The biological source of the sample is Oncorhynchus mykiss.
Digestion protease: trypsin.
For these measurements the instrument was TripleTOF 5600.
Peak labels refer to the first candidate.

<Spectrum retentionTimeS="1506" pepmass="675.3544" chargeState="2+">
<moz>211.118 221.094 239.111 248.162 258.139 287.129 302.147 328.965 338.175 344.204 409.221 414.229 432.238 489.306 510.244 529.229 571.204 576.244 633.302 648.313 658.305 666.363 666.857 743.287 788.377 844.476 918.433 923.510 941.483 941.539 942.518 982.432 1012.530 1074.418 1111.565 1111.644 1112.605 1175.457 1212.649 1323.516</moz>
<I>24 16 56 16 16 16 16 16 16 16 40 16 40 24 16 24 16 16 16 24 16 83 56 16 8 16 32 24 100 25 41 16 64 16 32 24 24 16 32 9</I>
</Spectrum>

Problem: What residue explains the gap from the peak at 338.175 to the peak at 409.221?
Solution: Here the gap is 71.046, a match for alanine (A) with its residue mass of 71.037.

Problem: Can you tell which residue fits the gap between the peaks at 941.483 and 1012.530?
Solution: That is a gap of 71.047, so it matches alanine (A) (residue mass 71.037).

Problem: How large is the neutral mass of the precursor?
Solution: Mass (neutral) 1348.694 Da, computed as (m/z − 1.00728) × 2.

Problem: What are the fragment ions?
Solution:
941.483: y9
666.363: p-H2O++
1012.530: y10
239.111: b2
409.221: b4
432.238: y4
1212.649: y12
211.118: a2
648.313: y6
248.162: y2
338.175: b3
414.229: y4-H2O

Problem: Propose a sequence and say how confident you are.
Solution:
#1 HTVAPPVSEPSTK, very strong, 99%

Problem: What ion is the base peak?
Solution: The m/z 941.483 peak is y9, meaning the last 9 residues (PPVSEPSTK), charge 1+.